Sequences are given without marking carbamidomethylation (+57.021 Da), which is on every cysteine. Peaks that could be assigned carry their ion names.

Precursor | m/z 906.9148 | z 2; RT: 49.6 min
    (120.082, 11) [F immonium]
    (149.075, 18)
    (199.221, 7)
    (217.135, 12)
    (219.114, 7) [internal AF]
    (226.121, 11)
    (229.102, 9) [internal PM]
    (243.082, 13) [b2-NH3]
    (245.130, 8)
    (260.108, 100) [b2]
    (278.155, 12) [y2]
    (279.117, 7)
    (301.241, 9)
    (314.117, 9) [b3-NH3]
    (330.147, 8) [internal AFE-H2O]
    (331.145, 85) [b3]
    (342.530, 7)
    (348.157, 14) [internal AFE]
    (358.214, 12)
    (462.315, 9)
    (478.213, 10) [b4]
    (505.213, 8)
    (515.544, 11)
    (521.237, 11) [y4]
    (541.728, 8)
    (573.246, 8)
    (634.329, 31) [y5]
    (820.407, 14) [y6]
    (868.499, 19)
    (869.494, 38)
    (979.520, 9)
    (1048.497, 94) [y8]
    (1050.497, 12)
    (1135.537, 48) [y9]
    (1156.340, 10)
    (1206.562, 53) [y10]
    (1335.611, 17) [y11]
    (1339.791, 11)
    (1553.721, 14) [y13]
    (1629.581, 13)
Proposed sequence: MQAFEASPMWLQDMK [firm]
PTMs: none
Monoisotopic mass: 1811.8045 Da
Protein: V-set and transmembrane domain-containing protein 2A (VSTM2A, Q8TAG5)
Protein positions: 157-171
Taxon: Homo sapiens

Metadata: Species of origin: Homo sapiens. The sample was digested using trypsin. The data were collected using HCD fragmentation.